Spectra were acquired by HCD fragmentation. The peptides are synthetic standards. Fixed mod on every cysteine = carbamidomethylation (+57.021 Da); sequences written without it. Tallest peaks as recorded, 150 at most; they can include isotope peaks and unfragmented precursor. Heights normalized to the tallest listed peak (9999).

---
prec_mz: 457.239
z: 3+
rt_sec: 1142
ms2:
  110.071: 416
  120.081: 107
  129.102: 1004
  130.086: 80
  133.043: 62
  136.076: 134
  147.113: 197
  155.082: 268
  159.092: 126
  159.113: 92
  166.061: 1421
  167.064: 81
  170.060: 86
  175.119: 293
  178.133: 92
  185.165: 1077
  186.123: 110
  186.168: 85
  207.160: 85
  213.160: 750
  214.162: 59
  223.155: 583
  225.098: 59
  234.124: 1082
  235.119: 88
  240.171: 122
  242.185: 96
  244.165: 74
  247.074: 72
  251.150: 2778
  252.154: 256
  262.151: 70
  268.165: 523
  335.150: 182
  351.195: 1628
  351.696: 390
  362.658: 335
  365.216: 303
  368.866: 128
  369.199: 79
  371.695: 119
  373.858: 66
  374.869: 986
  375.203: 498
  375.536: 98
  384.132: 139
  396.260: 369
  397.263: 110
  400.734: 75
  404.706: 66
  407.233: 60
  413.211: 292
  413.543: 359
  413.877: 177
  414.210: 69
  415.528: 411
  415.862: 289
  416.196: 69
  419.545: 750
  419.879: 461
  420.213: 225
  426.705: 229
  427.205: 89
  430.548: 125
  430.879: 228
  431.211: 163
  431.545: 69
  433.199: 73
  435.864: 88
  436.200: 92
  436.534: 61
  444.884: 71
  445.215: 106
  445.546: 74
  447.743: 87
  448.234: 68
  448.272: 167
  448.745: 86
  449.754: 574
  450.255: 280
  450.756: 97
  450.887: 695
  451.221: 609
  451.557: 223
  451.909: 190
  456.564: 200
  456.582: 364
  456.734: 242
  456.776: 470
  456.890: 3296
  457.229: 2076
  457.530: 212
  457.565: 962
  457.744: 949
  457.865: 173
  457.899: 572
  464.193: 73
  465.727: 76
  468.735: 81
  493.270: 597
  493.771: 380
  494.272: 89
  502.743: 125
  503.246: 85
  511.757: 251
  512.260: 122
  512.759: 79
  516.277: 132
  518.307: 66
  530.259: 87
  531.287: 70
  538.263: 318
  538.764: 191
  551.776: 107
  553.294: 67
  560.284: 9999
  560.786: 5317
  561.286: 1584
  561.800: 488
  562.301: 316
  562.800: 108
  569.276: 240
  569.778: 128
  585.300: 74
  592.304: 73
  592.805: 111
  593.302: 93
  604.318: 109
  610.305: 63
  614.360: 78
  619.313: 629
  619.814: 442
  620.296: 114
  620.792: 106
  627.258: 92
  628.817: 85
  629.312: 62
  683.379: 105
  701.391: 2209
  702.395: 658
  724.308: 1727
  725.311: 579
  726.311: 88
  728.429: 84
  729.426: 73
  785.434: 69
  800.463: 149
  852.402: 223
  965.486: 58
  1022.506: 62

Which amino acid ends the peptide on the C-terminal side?
It is arginine (R).

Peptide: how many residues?
It contains 11 residues.

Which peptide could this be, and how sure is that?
{"IHPGIKPYECR": 0.99}

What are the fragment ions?
110.071 Imm-H, 133.043 Imm-C(cam), 136.076 Imm-Y, 155.082 int(PG), 175.119 y1, 223.155 a2, 235.119 int(HP), 242.185 int(IK), 251.150 b2, 252.154 b2 iso1, 268.165 int(PGI), 335.150 y2, 362.658 y5^2+, 373.858 y9^3+, 396.260 int(PGIK), 397.263 int(PGIK) iso1, 419.545 y10^3+, 419.879 y10^3+ iso1, 420.213 y10^3+ iso2, 426.705 y6^2+, 427.205 y6^2+ iso1, 464.193 y3, 511.757 y8^2+, 512.260 y8^2+ iso1, 512.759 y8^2+ iso2, 518.307 b5, 551.776 y9-NH3^2+, 560.284 y9^2+, 560.786 y9^2+ iso1, 561.286 y9^2+ iso2, 620.296 y10-NH3^2+, 620.792 y10-NH3^2+ iso1, 627.258 y4, 628.817 y10^2+, 724.308 y5, 725.311 y5 iso1, 726.311 y5 iso2, 852.402 y6, 965.486 y7, 1022.506 y8